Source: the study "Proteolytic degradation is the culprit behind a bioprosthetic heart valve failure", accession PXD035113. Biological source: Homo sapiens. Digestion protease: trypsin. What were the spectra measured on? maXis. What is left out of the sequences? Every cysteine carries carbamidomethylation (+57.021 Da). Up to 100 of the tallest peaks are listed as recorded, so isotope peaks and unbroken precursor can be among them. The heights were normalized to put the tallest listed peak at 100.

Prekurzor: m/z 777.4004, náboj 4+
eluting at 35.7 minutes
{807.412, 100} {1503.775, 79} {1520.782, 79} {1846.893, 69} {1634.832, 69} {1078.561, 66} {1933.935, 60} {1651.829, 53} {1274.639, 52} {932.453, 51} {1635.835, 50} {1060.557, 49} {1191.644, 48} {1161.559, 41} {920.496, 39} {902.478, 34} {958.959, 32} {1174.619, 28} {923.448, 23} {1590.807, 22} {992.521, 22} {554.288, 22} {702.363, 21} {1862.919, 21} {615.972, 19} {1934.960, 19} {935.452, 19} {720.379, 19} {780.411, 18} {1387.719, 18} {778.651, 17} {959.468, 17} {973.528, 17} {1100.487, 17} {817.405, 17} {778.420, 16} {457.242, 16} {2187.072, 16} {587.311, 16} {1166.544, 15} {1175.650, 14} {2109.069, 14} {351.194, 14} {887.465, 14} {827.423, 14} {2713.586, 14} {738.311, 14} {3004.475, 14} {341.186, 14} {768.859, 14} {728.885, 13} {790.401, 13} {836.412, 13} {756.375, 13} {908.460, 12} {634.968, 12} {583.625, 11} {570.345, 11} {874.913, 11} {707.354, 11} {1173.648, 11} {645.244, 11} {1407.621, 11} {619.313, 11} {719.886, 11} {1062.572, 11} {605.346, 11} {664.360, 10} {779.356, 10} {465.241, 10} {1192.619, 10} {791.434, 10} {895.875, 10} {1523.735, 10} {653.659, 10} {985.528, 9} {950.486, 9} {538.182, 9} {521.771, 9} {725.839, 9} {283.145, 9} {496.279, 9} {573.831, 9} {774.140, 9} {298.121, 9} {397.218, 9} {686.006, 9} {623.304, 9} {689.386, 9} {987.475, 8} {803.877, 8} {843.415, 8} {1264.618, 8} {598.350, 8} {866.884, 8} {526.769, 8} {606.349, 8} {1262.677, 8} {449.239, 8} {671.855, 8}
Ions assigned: -
ID: no peptide assigned
Measured neutral mass: 3105.572 Da